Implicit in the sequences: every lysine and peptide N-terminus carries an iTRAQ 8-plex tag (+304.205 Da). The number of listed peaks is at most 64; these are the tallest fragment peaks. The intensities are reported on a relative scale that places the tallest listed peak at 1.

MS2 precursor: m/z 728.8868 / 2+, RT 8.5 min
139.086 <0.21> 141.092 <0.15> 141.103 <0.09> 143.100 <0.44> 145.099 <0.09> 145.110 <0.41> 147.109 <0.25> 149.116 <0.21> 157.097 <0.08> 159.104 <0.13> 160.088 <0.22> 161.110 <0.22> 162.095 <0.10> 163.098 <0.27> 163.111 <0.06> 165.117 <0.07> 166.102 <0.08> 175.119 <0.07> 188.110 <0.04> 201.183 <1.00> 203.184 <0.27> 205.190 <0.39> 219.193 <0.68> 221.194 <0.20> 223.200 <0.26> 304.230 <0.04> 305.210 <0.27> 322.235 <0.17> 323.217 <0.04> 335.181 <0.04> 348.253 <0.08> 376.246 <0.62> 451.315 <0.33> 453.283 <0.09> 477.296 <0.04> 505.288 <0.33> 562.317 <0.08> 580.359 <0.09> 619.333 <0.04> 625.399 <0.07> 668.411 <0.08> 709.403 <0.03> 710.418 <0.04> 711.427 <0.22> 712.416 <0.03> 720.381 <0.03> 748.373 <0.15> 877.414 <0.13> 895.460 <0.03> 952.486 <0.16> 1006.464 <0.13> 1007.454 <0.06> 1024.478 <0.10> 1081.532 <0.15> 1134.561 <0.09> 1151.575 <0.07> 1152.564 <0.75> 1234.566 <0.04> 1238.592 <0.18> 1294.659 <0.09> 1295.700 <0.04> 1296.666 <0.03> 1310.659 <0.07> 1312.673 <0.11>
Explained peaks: {"y1+ +K": 451.315, "y2+ +E": 580.359, "y3+ +E": 709.403, "y5+ +GE": 895.460, "y6+ +G": 952.486, "y7+ +E": 1081.532, "b1+ +A": 376.246, "b2+ +E": 505.288, "b3+ +G": 562.317, "b4+ +G": 619.333, "b5+ +E": 748.373, "b6+ +E": 877.414, "b7+ +E": 1006.464, "a1+": 348.253, "a2+": 477.296, "precursor-NH3++": 720.381, "cleaved tag": 305.210}
Leading candidate: AEGGEEEK
Chance of being right: 99%
Chemical formula: C47[13C]14H101N15[15N]2O23; Theoretical neutral mass: 1455.7667 Da; Precursor mass error: -5.2 ppm; Intensity explained: 24%; Cleavages seen: 7 of 7; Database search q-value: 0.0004; Protein: Si:ch211-137a8.4 (A0A3Q1GQ58); Residues: 386-393; Measured neutral mass: 1455.759 Da

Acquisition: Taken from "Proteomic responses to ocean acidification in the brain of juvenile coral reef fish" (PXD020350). The biological material was derived from Acanthochromis polyacanthus. Recorded for this sample: material: whole brain; time: juvenile, 5 weeks old; extract: protein, tryptic peptides, SCX fractionated; mixed channels: control and elevated CO2 (short-term, long-term, inter-generational) for sensitive and tolerant parental phenotypes. Digested with trypsin. Spectra were acquired on Q Exactive HF.